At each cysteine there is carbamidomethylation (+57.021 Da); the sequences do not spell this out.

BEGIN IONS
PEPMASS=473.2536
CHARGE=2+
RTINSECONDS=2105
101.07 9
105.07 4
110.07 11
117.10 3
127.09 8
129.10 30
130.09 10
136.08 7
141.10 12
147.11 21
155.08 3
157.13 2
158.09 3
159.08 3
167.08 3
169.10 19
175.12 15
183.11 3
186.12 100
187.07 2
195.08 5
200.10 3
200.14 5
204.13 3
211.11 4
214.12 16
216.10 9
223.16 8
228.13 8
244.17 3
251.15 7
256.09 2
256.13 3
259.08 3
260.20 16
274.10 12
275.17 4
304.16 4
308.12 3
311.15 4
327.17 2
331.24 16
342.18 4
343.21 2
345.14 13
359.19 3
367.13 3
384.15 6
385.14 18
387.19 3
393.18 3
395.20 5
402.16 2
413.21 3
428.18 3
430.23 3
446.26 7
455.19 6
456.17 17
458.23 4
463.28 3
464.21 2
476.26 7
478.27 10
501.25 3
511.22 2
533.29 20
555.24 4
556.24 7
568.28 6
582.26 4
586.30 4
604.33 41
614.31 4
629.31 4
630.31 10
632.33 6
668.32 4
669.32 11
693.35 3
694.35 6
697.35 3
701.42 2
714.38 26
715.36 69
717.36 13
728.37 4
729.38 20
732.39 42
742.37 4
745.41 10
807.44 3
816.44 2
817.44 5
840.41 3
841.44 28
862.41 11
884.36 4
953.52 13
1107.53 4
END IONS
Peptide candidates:
* NVQASDALK, very strong, 99%
PTMs: none | Chemical formula: C39H68N12O15 | Calculated mass: 944.4927 Da | Precursor error: -0.1 ppm | Bond coverage: 7 of 8 | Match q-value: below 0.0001 | Source protein: Fumarylacetoacetase-like C-terminal domain-containing protein (g.39909, A0A1B6GRW8) | Protein positions: 203-211 | Precursor neutral mass: 944.493 Da | Stretches of unproven order: N1-V2
Ions assigned: 101.07 [immonium Q] | 129.10 [y1-H2O] | 130.09 [y1-NH3] | 147.11 [y1] | 159.08 [internal AS] | 186.12 [a2] | 187.07 [internal DA] | 200.10 [internal QA] | 200.14 [internal VQ-CO] | 214.12 [b2] | 228.13 [internal VQ] | 256.09 [internal ASD-H2O] | 260.20 [y2] | 274.10 [internal ASD] | 331.24 [y3] | 342.18 [b3] | 345.14 [internal ASDA] | 387.19 [internal SDAL] | 395.20 [b4-H2O] | 402.16 [internal QASD] | 446.26 [y4] | 533.29 [y5] | 604.33 [y6] | 714.38 [y7-H2O] | 715.36 [y7-NH3] | 732.39 [y7]

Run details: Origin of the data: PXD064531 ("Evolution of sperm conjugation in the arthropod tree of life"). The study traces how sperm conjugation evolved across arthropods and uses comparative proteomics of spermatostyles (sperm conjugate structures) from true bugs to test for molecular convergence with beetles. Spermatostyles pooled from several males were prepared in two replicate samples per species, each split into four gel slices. Sample details: organism: Cuerna striata; material: spermatostyles (pooled from several males); extract: SDS-PAGE gel slice, in-gel tryptic digest; fraction: gel slice 3. Digest: trypsin. Tandem mass spectra were obtained on Orbitrap Fusion Lumos.